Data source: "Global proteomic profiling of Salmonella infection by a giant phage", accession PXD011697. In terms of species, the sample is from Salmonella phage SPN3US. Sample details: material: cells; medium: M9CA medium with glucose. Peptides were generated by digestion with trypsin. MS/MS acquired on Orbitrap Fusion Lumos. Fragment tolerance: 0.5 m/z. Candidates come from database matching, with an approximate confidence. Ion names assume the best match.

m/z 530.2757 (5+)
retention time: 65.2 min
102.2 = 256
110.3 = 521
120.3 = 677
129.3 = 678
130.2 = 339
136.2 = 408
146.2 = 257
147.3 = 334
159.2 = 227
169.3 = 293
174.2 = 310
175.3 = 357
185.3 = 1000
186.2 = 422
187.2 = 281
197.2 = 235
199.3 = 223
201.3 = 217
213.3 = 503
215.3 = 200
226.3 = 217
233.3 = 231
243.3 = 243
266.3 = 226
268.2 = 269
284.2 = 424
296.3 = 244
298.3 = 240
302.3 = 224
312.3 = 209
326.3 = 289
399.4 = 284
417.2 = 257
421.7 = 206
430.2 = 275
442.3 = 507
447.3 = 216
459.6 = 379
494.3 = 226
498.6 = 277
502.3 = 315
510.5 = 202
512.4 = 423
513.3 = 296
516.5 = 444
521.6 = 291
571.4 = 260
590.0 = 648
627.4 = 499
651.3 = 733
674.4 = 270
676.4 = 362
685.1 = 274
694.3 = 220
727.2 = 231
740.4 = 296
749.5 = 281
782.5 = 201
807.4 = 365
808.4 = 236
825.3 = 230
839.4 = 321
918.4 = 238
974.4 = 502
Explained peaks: 185.3 is a2, 129.3 is y1-18, 120.3 is Imm-F, 590.0 is y9^2, 110.3 is Imm-H, 213.3 is b2, 516.5 is y8^2 or y4-18, 284.2 is y2, 147.3 is y1, 839.4 is b8, 749.5 is y11^2, 685.1 is y10^2, 918.4 is y7, 266.3 is y2-18, 199.3 is y3^2, 694.3 is y5, 312.3 is b6^2
Interpretation: VLGKPQTDPTLEW[+3.9949]FLSHC[+57.0215]HIHK
How sure: good, 85%
Not ruled out: other, speculative, 15%
Monoisotopic mass: 2646.3377 Da
Error: +1.7 ppm
Share of listed intensity explained: 34%
Backbone bonds with an ion: 11 of 21
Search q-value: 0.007
Order not shown by the fragments: V1-L2, G3-Q6, T7-D8, P9-L11, F14-L15, S16-H17, C18-H19